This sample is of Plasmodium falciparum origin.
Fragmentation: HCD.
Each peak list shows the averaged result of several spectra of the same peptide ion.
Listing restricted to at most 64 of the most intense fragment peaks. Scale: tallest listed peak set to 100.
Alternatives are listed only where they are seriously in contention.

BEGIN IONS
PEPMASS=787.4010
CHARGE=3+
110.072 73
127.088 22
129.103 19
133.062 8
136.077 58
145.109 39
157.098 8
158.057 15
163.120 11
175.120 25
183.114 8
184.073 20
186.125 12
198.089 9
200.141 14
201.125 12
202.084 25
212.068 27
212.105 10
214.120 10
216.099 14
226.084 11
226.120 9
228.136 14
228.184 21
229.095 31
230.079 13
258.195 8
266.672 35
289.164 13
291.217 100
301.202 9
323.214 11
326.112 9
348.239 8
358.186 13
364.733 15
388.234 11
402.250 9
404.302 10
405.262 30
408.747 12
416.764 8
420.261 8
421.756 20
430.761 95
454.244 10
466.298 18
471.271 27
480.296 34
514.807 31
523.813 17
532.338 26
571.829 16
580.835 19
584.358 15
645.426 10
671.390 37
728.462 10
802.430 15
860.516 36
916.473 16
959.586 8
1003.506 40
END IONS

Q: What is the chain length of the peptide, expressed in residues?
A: 18 amino acid residues.

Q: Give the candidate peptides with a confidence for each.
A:
  (itraq4)-K(itraq4)DITNVSNVSNMSILS(ph)NR (confidence 99%)

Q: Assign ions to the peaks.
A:
b5++ 430.761
y9-H3PO4 1003.506
whole tag 145.109
y6-H3PO4 671.390
b5 860.516
b2++ 266.672
b6++ 480.296
b7-H2O++ 514.807
y4-H3PO4 471.271
b2 532.338
y1 175.120
SN internal 202.084
b5-H2O++ 421.756
SN-H2O internal 184.073
b8++ 580.835
b7++ 523.813
b8-H2O++ 571.829
y8-H3PO4 916.473
b4-H2O++ 364.733
y7-H3PO4 802.430
y5-H3PO4 584.358
TN internal 216.099
y2 289.164
y3-H3PO4 358.186
SI internal 201.125
NV-CO internal 186.125
b3++ 323.214
b4-H2O 728.462
NV internal 214.120
b3 645.426
TN-H2O internal 198.089
b6 959.586
SI-H2O internal 183.114

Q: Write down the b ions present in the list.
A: b2, b3, b5, b6, b7 and b8.

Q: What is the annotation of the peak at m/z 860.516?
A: Peak m/z 860.516 -> b5: the first 5 residues (KDITN), charge 1+.

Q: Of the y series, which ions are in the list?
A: y1 and y2.